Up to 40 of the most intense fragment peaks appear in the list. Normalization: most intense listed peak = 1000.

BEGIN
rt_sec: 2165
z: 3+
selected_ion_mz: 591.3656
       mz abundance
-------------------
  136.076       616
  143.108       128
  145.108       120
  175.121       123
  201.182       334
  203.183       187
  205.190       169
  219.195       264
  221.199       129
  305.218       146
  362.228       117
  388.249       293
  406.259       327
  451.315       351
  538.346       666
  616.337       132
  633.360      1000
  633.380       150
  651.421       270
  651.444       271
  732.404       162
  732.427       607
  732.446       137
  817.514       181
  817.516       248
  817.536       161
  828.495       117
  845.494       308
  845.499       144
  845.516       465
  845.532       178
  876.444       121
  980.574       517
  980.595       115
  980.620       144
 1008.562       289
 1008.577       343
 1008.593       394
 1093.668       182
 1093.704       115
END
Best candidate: (itraq8)-RGDVIYILSK(itraq8)
P(correct): 0.99
Formula: C67[13C]14H138N20[15N]2O21
Cleavages seen: 7 of 9
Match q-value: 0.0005
From protein: Src kinase-associated phosphoprotein 2 (SKAP2, A0ABI7Y5G1)
Fragment ions: 136.076 immonium Y; 451.315 y1; 538.346 y2; 616.337 b3-NH3; 633.360 b3; 651.444 y3; 732.427 b4; 817.516 a5; 828.495 b5-NH3; 845.516 b5; 980.574 a6; 1008.577 b6

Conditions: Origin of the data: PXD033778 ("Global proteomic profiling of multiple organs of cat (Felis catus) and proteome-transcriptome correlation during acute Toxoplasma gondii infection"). Species sampled: Felis catus. Conditions of this sample: time: 7 days post-infection. The digesting enzyme was trypsin. Acquisition was done on TripleTOF 5600.